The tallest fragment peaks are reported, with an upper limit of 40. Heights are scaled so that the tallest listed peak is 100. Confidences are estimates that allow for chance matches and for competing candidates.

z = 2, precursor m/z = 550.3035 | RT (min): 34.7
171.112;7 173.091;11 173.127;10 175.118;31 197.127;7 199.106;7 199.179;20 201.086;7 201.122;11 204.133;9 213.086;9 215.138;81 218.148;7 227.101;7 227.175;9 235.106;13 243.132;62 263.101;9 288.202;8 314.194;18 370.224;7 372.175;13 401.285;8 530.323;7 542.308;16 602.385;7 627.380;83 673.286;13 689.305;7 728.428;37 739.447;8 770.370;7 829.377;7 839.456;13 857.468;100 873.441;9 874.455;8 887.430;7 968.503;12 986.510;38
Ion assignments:
175.118  y1
288.202  y2
401.285  y3
530.323  y4
627.380  y5
314.194  y5(2+)
728.428  y6
857.468  y7
986.510  y8
243.132  b2
372.175  b3
839.456  y7-18
968.503  y8-18
215.138  a2
171.112  TP-28 internal
199.106  TP internal
199.179  II-28 internal
227.101  PE internal
227.175  II internal
Interpretation: IEETPEIIR
Match confidence: 99%
Monoisotopic mass: 1098.5921 Da
Mass error: +0.3 ppm
Share of listed intensity explained: 75%
Organism: Phaeodactylum tricornutum
Observed mass: 1098.592 Da
Residues whose order the peaks leave open: none

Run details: The material is from Phaeodactylum tricornutum. Sample details: material: cells. Digested with trypsin. MS used: Q Exactive Plus.